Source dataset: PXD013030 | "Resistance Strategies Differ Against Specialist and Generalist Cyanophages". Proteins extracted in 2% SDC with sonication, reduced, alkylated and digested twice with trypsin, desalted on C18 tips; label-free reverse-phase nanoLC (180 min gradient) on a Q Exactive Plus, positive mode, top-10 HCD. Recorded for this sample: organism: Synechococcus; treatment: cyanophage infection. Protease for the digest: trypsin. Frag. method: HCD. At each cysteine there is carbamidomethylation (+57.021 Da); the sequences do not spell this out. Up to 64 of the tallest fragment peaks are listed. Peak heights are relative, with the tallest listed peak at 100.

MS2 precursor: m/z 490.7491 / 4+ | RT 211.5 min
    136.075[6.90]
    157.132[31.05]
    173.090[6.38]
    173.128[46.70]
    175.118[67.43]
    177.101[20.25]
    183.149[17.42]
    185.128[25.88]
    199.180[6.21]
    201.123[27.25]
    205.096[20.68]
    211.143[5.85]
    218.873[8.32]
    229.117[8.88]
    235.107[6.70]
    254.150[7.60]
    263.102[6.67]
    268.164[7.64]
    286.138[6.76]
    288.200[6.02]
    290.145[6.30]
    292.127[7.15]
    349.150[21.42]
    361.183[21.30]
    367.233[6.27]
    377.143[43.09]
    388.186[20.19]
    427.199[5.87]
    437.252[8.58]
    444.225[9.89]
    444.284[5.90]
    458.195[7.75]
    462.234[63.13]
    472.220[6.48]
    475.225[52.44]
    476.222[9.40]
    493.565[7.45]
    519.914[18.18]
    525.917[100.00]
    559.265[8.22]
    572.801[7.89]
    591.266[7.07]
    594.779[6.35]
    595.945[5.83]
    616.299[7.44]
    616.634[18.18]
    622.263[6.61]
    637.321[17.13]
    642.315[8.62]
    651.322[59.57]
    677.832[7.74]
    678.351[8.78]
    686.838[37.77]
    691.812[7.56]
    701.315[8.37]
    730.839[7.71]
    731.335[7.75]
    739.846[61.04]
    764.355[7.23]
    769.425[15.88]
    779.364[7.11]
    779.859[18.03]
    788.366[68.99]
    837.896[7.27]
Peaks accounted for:
m/z 175.118: y1
m/z 290.145: y2
m/z 361.183: y3
m/z 475.225: y4
m/z 591.266: y11 2+
m/z 739.846: y14 2+
m/z 788.366: y15 2+
m/z 185.128: b2
m/z 458.195: y4-NH3
m/z 642.315: y6-NH3
m/z 730.839: y14-H2O 2+
m/z 731.335: y14-NH3 2+
m/z 779.364: y15-H2O 2+
m/z 779.859: y15-NH3 2+
m/z 268.164: b3-H2O
m/z 367.233: b4-H2O
m/z 157.132: a2
Proposed peptides:
1. IATVPPSLNGALEALNADR with a calcium ion in place of two protons (+37.947 Da) (unlocalised) (90%)